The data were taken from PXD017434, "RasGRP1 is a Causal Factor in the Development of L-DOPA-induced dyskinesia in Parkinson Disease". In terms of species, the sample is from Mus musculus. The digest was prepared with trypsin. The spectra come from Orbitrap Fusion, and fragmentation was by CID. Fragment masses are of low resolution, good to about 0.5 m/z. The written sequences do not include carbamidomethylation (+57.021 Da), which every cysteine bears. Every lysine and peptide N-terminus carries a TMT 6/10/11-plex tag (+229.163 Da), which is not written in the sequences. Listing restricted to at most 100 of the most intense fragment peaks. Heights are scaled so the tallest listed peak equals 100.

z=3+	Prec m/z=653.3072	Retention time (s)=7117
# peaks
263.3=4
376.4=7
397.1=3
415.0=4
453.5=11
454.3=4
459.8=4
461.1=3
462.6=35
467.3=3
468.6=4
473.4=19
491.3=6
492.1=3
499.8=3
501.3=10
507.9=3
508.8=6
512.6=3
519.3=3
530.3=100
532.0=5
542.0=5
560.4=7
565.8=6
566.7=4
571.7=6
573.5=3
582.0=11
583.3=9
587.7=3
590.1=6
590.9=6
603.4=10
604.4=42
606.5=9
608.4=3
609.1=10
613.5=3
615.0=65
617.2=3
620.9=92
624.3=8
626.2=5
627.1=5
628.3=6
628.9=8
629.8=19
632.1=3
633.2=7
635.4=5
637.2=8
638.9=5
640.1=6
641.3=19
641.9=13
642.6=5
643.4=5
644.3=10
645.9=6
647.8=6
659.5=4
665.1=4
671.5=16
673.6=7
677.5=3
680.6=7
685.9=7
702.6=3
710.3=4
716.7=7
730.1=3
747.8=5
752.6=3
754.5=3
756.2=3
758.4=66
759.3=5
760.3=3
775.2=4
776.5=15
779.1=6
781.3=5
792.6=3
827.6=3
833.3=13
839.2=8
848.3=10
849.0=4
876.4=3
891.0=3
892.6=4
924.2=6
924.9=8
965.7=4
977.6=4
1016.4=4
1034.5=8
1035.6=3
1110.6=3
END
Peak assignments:
y9++	462.6
y4+ or b3-H3PO4+	501.3
y12++	583.3
b10++	615.0
parent-H3PO4+++	620.9
y6+	643.4
y14-H2O++	671.5
b16-H3PO4++ or b15++	848.3
b7+	977.6
b8+	1034.5
b8+ isotope	1035.6
Call: MAS[+79.9663]PPPSGPPSAAHTPF
Confidence: medium, 65%
Next best: MASPPPS[+79.9663]GPPSAAHTPF - very low, 30%
Same sequence; the site is what is uncertain.
Species: Mus musculus; Precursor neutral mass: 1956.900 Da